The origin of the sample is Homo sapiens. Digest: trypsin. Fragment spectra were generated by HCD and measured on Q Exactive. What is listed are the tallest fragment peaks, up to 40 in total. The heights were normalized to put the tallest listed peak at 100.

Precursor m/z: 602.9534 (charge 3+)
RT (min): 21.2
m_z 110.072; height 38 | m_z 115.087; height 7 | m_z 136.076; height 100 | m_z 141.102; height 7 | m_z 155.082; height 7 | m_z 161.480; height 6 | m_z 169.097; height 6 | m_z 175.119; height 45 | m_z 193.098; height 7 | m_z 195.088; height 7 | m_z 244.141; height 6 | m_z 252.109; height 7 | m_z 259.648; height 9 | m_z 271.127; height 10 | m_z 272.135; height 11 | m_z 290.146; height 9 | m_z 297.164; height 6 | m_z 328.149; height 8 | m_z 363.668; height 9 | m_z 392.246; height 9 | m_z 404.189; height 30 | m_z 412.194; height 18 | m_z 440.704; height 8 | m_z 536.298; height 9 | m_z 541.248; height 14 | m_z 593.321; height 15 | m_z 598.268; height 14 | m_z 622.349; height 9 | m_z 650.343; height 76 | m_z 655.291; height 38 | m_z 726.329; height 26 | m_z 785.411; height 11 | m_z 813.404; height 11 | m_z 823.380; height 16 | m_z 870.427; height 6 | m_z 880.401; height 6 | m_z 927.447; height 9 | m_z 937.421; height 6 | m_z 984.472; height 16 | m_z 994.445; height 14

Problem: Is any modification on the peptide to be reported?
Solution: Yes, report a TMTpro tag on the N-terminus and deamidation on N17.

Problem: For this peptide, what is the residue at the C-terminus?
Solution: The residue is arginine (R).

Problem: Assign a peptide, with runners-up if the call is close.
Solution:
#1 (tmtpro)-SSGGGYGGGPAGGHGGN(deam)R (98%)

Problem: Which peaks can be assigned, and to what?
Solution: y1 = 175.119; y2 = 290.146; y4 = 404.189; y5 = 541.248; y5(2+) = 271.127; y6 = 598.268; y7 = 655.291; y7(2+) = 328.149; y8 = 726.329; y8(2+) = 363.668; y9 = 823.380; y9(2+) = 412.194; y10 = 880.401; y10(2+) = 440.704; y11 = 937.421; y12 = 994.445; b1 = 392.246; b3 = 536.298; b4 = 593.321; b5 = 650.343; b6 = 813.404; b7 = 870.427; b8 = 927.447; b9 = 984.472; y2-H2O = 272.135; a5 = 622.349; a6 = 785.411; internal-PA-CO = 141.102; internal-GP = 155.082; internal-PA = 169.097; internal-GH = 195.088; internal-GGH = 252.109; immonium H = 110.072; immonium Y = 136.076

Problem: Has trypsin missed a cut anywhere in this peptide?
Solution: No, none.

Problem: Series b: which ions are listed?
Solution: b1, b3, b4, b5, b6, b7, b8 and b9.

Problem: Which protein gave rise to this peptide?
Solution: ATP-dependent DNA/RNA helicase DHX36 (DHX36, Q9H2U1), residues 17 to 34.